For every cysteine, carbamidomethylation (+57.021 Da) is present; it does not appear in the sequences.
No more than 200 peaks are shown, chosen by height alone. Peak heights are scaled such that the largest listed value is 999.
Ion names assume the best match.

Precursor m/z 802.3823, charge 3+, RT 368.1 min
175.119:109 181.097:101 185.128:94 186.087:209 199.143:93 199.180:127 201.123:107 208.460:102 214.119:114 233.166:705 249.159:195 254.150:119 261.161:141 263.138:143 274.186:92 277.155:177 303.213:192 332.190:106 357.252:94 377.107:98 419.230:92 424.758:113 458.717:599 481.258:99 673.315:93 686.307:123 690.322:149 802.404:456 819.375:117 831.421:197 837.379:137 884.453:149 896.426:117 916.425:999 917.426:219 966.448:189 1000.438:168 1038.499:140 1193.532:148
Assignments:
175.119 → y1
186.087 → b2
214.119 → int. NV
249.159 → int. YI-28
277.155 → int. YI
458.717 → y7^2
690.322 → b7
819.375 → y6
837.379 → b8
916.425 → y7
917.426 → y7+i
1193.532 → y9
Assignment: ANVGQYGFYIVNYPETNWNR, high, 90%
PTMs: none | Calculated monoisotopic mass: 2404.1236 Da | Intensity explained: 43% | Bond coverage: 7 of 19 | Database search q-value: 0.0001 | Protein: Aminopeptidase (TRIADDRAFT_36517, B3S7T8) | Location: 538-557

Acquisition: Source organism: Trichoplax sp. H2. Sample details: material: whole animals. The digesting enzyme was trypsin. MS instrument: Q Exactive | fragmentation: HCD.